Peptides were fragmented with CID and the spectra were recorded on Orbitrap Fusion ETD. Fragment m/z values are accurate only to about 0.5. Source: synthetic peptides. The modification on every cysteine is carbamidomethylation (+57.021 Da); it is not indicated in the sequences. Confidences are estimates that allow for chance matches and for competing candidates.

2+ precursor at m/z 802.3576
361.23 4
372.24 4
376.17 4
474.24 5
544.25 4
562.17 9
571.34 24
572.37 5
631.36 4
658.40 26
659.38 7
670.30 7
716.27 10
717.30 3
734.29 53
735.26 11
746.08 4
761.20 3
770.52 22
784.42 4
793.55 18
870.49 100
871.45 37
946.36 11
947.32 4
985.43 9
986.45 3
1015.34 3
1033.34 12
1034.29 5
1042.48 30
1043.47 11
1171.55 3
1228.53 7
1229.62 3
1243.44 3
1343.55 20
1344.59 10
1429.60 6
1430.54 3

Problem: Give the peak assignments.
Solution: y2 361.23 | b3 376.17 | y3 474.24 | b5-H2O 544.25 | b5 562.17 | y4 571.34 | y4 M+1 572.37 | y5 658.40 | y5 M+1 659.38 | b7-H2O 716.27 | b7-H2O M+1 717.30 | b7 734.29 | b7 M+1 735.26 | y13^2 746.08 | prec-H2O^2 793.55 | y7 870.49 | y7 M+1 871.45 | b9 946.36 | b9 M+1 947.32 | y8 985.43 | y8 M+1 986.45 | b10-H2O 1015.34 | b10 1033.34 | b10 M+1 1034.29 | y9 1042.48 | y9 M+1 1043.47 | y10 1171.55 | y11 1228.53 | y11 M+1 1229.62 | b12 1243.44 | y12 1343.55 | y12 M+1 1344.59 | b13 1429.60 | b13 M+1 1430.54

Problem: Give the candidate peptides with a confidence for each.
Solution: LM[Oxidation]DGEGDPDSPLWR, probability 99%

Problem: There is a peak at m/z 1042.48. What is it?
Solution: m/z 1042.48: y9, the last 9 residues (GDPDSPLWR), charge 1+.